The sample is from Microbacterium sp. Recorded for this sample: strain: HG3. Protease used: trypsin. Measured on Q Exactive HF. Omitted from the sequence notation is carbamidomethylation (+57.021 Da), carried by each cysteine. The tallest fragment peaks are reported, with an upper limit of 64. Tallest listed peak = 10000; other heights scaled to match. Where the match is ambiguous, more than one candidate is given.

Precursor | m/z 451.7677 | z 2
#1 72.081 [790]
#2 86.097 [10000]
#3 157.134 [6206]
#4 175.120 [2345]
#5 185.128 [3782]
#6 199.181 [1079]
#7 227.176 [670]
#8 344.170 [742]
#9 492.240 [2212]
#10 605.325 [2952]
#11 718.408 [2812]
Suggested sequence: ALLLMWR
Match confidence: favoured, 80%
Alternative assignments: AILLMWR, outside chance, 15%
Measured neutral mass: 901.521 Da
Interpreted peaks (top candidate):
| m/z | ion |
|---|---|
| 86.10 | imm(L/I) |
| 157.13 | a2 |
| 175.12 | y1 |
| 185.13 | b2 |
| 199.18 | int(LL-28) |
| 227.18 | int(LL) |
| 344.17 | y2-17 |
| 492.24 | y3 |
| 605.33 | y4 |
| 718.41 | y5 |